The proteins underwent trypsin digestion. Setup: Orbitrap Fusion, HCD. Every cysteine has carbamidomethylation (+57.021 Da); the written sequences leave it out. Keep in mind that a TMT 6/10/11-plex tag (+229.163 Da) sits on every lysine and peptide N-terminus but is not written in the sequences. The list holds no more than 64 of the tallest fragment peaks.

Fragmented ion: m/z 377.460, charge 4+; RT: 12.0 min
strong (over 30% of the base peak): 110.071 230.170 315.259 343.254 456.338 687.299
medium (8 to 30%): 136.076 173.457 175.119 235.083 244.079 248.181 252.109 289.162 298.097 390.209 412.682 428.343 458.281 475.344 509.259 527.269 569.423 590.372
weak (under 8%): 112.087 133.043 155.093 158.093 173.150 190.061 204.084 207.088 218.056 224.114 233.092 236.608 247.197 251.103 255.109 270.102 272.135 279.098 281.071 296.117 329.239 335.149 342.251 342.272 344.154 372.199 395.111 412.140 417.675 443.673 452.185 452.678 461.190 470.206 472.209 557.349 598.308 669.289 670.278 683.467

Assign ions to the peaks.
* 175.119 = y1
* 289.162 = y2
* 390.209 = y3
* 527.269 = y4
* 687.299 = y5
* 344.154 = y5^2+
* 412.682 = y6^2+
* 343.254 = b1
* 456.338 = b2
* 569.423 = b3
* 683.467 = b4
* 158.093 = y1-17
* 272.135 = y2-17
* 372.199 = y3-18
* 509.259 = y4-18
* 669.289 = y5-18
* 670.278 = y5-17
* 335.149 = y5-18^2+
* 461.190 = y7-17^2+
* 315.259 = a1
* 428.343 = a2
* 224.114 = int NH-28
* 252.109 = int NH
* 270.102 = int HC-28
* 298.097 = int HC
* 412.140 = int NHC
* 110.071 = H immonium
* 112.087 = R-17 immonium
* 133.043 = C(cam) immonium
* 230.170 = cleaved tag

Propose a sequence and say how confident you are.
ILINHCHTNR
Confidence in the match: near certain, 99%

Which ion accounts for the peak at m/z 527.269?
m/z 527.269: y4, the last 4 residues (HTNR), charge 1+.